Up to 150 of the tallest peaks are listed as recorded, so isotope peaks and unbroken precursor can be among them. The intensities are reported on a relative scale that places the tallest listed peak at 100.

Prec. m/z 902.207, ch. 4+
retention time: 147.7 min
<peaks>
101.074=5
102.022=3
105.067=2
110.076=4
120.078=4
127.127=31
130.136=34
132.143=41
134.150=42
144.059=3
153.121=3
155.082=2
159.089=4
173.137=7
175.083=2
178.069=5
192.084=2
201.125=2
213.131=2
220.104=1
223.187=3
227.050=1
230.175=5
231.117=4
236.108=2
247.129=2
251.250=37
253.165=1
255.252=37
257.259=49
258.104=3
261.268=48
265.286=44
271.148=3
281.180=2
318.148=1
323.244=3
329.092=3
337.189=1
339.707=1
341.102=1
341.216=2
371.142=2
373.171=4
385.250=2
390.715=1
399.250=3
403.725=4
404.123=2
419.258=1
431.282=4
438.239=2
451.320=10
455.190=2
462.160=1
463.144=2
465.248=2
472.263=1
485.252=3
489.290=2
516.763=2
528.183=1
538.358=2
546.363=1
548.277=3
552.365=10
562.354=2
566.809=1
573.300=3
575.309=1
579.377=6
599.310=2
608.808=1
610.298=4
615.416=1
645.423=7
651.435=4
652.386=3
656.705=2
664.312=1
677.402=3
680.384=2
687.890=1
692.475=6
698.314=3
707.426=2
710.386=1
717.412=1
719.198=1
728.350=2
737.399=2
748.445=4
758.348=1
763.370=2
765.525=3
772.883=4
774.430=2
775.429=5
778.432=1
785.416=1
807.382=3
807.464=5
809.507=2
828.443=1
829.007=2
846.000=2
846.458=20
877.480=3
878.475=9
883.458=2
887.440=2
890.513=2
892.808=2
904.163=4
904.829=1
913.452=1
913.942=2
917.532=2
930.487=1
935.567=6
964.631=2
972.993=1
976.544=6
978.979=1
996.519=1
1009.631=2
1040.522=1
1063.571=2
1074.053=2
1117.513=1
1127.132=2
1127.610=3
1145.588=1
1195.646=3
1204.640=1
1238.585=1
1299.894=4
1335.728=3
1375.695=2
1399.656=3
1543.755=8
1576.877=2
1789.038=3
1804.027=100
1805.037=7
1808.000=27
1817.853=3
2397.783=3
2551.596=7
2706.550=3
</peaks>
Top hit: [+304.2071]-C[+57.0215]VIEAVSSAC[+57.0215]QSQTSVLEGLSC[+57.0215]QDLQK[+304.2071]
Confidence: probable, 90%
Runners-up: none close
Theoretical neutral mass: 3604.8032 Da; Matched intensity: 22%; Cleavages seen: 9 of 26; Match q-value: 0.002; From protein: E3 ubiquitin-protein ligase RNF213 (Rnf213, A0A9J7H2D3); Location: 1031-1057
What each peak is: tag reporter 127.127, tag reporter 130.136, tag reporter 132.143, tag reporter 134.150, y1+ 451.320, b1+ 465.248, y2-NH3+ 562.354, y2+ 579.377, b3+ 677.402, y3+ 692.475, b5+ 877.480, y5-H2O+ 917.532, y5+ 935.567, b6+ 976.544, y15-H2O++ 996.519, y16-NH3++ 1040.522, b7+ 1063.571

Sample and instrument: The origin of the sample is Cricetulus griseus. Sample details: run type: fraction series; strain: CHO-K1 GS; material: cells; extract: tryptic peptides, high pH reversed-phase fraction; fraction: fraction 3. Proteolysis was carried out with trypsin. The peptides were measured on timsTOF Pro.